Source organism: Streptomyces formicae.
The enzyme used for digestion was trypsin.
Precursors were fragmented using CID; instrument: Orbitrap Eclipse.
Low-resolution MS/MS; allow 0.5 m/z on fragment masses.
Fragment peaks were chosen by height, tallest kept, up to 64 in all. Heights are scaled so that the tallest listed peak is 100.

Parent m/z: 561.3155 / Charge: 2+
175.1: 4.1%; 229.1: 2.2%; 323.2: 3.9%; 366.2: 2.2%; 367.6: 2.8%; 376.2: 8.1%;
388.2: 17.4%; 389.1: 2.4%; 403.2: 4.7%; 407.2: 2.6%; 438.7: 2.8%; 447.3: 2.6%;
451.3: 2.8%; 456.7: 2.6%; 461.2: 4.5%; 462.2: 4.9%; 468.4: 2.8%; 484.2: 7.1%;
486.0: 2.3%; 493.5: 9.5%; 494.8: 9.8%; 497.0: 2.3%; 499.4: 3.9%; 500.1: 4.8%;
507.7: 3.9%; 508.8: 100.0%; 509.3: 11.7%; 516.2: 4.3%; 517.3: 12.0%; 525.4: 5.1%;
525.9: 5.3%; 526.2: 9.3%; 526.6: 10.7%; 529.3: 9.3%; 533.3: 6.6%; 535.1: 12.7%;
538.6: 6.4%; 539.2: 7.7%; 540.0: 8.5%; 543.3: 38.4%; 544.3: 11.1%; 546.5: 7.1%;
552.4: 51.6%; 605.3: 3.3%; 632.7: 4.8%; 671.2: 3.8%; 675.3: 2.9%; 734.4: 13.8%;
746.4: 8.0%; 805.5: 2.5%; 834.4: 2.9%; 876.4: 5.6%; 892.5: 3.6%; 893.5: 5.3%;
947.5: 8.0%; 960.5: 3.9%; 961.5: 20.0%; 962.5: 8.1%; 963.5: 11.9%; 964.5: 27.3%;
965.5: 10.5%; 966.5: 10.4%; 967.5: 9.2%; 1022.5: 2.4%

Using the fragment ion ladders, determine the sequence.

In neutral form, the 2+ precursor at m/z 561.3155 has a mass of 1120.616 Da.

y ions: C-terminus first, starting mass water plus a proton (19.018):
y1 175.1: +156.1 = R
y? 388.2: +213.1 = tentatively G + R, or N + V, order unknown
y? 517.3: +129.1 = E
y? 675.3: +158.0 = tentatively A + S, or G + T, order unknown
y? 746.4: +71.1 = A
Last y ion to whole peptide (MH+): 375.2 = A with the terminal +304.21

The b ladder begins at 1.007 (a proton) and is read from the N-terminus:
b1 376.2: +375.2 = A with the terminal +304.21
b2 447.3: +71.1 = A
b4 605.3: +158.0 = tentatively A + S, or G + T, order unknown
b5 734.4: +129.1 = E
b6 805.5: +71.1 = A
b7 876.4: +70.9 = A
b8 947.5: +71.1 = A
What remains between the final b ion and the whole peptide (MH+, less water)? 156.1 = R

Together the steps give (tmtpro)-AA[158.0]EAAAR, with each open stretch written as its mass.

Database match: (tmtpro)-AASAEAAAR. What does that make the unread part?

SA accounts for the 158.0 gap (calc. 158.069).
Calculated mass 1120.616 Da; observed 1120.616 Da.

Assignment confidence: near certain, 99%
Peak assignments: 175.1 (y1), 229.1 (y2-17), 376.2 (b1), 388.2 (y4), 389.1 (y4+i), 447.3 (b2), 516.2 (b3-18), 517.3 (y5), 552.4 (p-18(2+)), 605.3 (b4), 675.3 (y7), 734.4 (b5), 746.4 (y8), 805.5 (b6), 876.4 (b7), 947.5 (b8)